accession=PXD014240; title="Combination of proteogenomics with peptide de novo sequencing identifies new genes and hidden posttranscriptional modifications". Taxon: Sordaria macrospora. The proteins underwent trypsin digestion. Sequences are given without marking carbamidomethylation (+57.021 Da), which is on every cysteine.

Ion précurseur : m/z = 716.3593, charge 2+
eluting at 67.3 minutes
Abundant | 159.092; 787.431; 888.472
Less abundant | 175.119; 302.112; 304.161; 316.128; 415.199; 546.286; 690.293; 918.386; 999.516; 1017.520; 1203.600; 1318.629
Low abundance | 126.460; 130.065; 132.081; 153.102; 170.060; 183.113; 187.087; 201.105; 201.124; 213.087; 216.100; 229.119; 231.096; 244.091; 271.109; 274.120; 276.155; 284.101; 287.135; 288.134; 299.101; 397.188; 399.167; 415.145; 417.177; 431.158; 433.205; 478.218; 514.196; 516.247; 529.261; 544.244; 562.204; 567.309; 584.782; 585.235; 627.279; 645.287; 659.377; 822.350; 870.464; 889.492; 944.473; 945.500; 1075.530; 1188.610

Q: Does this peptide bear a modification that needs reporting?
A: No modification to report.

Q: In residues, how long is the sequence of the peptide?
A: 12 amino acid residues.

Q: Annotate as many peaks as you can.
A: 175.12 (y1); 304.16 (y2); 433.21 (y3); 546.29 (y4); 659.38 (y5); 787.43 (y7); 888.47 (y8); 1017.52 (y9); 1203.60 (y10); 1318.63 (y11); 229.12 (b2); 415.20 (b3); 544.24 (b4); 645.29 (b5); 999.52 (b9); 287.14 (y2-NH3); 529.26 (y4-NH3); 870.46 (y8-H2O); 397.19 (b3-H2O); 627.28 (b5-H2O); 201.12 (a2); 516.25 (a4); 213.09 (internal ET-H2O); 231.10 (internal ET); 274.12 (internal DW-CO); 288.13 (internal WE-CO); 302.11 (internal DW); 316.13 (internal WE); 399.17 (internal WET-H2O); 417.18 (internal WET); 431.16 (internal DWE); 159.09 (immonium W)

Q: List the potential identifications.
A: IDWETAGLLEER (0.99)